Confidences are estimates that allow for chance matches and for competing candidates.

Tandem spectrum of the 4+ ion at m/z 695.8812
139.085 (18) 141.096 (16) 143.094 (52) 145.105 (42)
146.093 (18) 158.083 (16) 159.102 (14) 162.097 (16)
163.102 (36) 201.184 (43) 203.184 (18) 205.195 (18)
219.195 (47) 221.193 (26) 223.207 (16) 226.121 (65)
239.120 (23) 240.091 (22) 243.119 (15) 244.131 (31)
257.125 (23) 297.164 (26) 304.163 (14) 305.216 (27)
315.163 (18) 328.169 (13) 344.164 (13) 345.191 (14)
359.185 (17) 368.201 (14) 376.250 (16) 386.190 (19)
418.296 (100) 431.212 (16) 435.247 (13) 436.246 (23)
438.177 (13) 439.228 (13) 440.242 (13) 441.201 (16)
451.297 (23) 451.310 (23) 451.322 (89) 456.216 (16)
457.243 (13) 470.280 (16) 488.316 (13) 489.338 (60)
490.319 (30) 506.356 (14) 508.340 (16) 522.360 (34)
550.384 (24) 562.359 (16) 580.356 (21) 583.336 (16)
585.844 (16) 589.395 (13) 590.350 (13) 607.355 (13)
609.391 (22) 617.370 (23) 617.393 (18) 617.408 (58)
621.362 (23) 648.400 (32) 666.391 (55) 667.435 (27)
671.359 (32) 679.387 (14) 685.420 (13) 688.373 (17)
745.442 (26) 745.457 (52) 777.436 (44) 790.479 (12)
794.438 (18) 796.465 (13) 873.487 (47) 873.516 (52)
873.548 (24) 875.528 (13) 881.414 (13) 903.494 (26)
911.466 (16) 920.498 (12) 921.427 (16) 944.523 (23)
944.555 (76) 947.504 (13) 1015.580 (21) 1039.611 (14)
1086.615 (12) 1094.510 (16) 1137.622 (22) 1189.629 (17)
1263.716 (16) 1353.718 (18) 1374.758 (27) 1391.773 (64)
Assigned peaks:
451.32 y1
522.36 y2
609.39 y3
1137.62 y8
418.30 b1
489.34 b2
617.39 b3
745.46 b4
873.52 b5
944.56 b6
1015.58 b7
1086.62 b8
648.40 y4-H2O
777.44 y5-NH3
589.40 a3
226.12 internal AAT-H2O
244.13 internal AAT
305.22 whole tag
Ranked matches:
1. (itraq8)-LAQQQAAATAAATAATNQQGSAK(itraq8) 99%
Mods: an iTRAQ 8-plex tag on the N-terminus and an iTRAQ 8-plex tag on K23
Molecular formula: C102[13C]14H198N36[15N]2O40
Precursor mass error: -2.9 ppm
Backbone bonds with an ion: 12 of 22
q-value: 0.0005
Source protein: TBL1X receptor 1 (TBL1XR1, A0ABI7YE82)
Location: 123-145
Species: Felis catus

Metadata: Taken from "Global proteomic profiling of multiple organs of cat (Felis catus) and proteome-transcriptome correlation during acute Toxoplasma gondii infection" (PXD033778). Sample from Felis catus. Experimental condition: time: 7 days post-infection. The digesting enzyme was trypsin. The measurements were made on TripleTOF 5600.